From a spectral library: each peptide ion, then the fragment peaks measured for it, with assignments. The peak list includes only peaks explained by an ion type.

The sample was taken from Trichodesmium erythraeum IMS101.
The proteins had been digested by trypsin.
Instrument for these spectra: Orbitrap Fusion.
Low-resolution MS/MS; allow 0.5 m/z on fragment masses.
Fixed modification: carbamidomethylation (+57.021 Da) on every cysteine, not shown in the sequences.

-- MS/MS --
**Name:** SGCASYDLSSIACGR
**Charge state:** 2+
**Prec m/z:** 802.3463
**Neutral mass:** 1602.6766
m/e	RA	label
136.0	97	imm Y
158.0	17	y1-NH3
175.1	19	y1
214.1	39	y2-H2O
232.1	35	y2
305.1	21	b3
376.1	29	b4
392.2	16	y3
463.2	53	y4
576.2	55	y5
663.2	50	y6
750.3	100	y7
863.4	88	y8
864.3	37	y8 isotope
941.4	30	b9
942.5	19	b9 isotope
978.4	94	y9
979.4	30	y9 isotope
1141.5	82	y10
1142.4	23	y10 isotope
1228.5	92	y11
1229.5	50	y11 isotope
1299.5	43	y12
1300.5	27	y12 isotope
Assignment confidence: confident

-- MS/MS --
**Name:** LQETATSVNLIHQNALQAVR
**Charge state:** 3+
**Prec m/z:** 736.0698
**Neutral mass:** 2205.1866
m/e	RA	label
175.1	14	y1
225.1	15	b2-NH3
242.2	48	b2
345.2	10	y3
371.2	11	b3
472.2	9	b4
473.2	11	y4
518.7	29	y9²⁺
575.3	7	y10²⁺
586.3	12	y5
632.3	8	y11²⁺
657.4	9	y6
698.7	15	y19³⁺
738.9	9	y13²⁺
771.5	32	y7
772.4	14	y7 isotope
782.4	20	y14²⁺
833.0	24	y15²⁺
868.5	13	y16²⁺
899.5	42	y8
918.9	16	y17²⁺
983.5	19	y18²⁺
1036.5	100	y9
1037.5	75	y9 isotope
1149.5	45	y10
1150.6	32	y10 isotope
1262.7	11	y11
1263.7	11	y11 isotope
1376.7	14	y12
Assignment confidence: confident

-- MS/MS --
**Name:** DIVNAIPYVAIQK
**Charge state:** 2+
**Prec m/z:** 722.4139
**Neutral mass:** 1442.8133
m/e	RA	label
129.2	7	y1-H2O
136.0	10	imm Y
147.1	6	y1
201.2	70	a2
229.1	56	b2
257.1	6	y2-H2O
258.1	17	y2-NH3
275.2	10	y2
328.2	26	b3
388.2	13	y3
414.2	11	a4
425.1	7	b4-NH3
442.2	22	b4
459.3	34	y4
460.3	13	y4 isotope
496.2	11	b5-NH3
513.3	45	b5
558.3	15	y5
818.4	100	y7
931.5	22	y8
Assignment confidence: confident